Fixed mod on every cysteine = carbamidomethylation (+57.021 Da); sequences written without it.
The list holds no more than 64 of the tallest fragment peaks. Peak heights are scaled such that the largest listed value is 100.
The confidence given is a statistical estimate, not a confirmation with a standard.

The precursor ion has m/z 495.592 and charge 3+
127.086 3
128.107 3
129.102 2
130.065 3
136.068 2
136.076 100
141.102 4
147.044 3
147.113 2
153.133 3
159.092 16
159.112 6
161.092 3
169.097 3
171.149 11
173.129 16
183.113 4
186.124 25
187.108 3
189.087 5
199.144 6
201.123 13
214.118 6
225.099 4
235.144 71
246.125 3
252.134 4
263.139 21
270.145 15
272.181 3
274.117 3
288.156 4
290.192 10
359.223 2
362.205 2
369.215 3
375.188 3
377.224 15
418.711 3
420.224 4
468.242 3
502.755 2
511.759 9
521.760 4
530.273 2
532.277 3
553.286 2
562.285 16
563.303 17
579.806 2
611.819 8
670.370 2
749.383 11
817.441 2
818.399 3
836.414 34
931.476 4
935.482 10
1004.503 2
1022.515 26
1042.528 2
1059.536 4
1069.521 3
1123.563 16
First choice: YVVTSVSWWSHK[+6.0201] - high
Calculated mass: 1483.7555 Da
Backbone bonds with an ion: 10 of 11
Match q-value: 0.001
Source protein: Eukaryotic translation initiation factor 3 subunit B (EIF3B, P55884)
Location: 665-676
Species: Homo sapiens
Neutral mass: 1483.754 Da
Marked peaks:
m/z 136.076: imm(Y)
m/z 235.144: a2
m/z 836.414: y6
m/z 1022.515: y8
m/z 263.139: b2
m/z 563.303: y4
m/z 173.129: internal VT-CO
m/z 159.092: imm(W)
m/z 1123.563: y9
m/z 562.285: y9(2+)
m/z 377.224: y3
m/z 270.145: internal VTS-H2O
m/z 201.123: internal VT
m/z 749.383: y5
m/z 171.149: internal VV-CO
m/z 290.192: y2
m/z 935.482: y7
m/z 511.759: y8(2+)
m/z 611.819: y10(2+)
m/z 159.112: internal SV-CO
m/z 199.144: internal VV
m/z 189.087: internal TS
m/z 288.156: internal VTS
m/z 225.099: internal SH
m/z 183.113: internal VT-H2O
m/z 375.188: y9(3+)
m/z 169.097: internal SV-H2O
m/z 153.133: y1
m/z 161.092: internal TS-CO
m/z 418.711: y6(2+)
m/z 187.108: internal SV
m/z 818.399: y6-H2O
m/z 246.125: internal SW-CO
m/z 532.277: b5-H2O
m/z 468.242: y7(2+)
m/z 272.181: y2-H2O
m/z 274.117: internal SW
m/z 362.205: b3
m/z 1004.503: y8-H2O
m/z 502.755: y8-H2O(2+)

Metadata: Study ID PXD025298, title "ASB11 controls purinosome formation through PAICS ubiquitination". The origin of the sample is Homo sapiens. Conditions of this sample: material: kidney cells; treatment: proteasome inhibitor MG132; dose: 1 mM; time: 16 hours; medium: SILAC DMEM with 10% dialyzed fetal bovine serum; extract: K-ε-GG ubiquitin remnant peptide enrichment; method: SILAC (heavy Arg10/Lys6 vs light), Orbitrap Elite; silac mix: ASB11 overexpression (heavy) vs empty vector (light). Peptides were produced with trypsin as the protease. The technique used to fragment the peptides was HCD.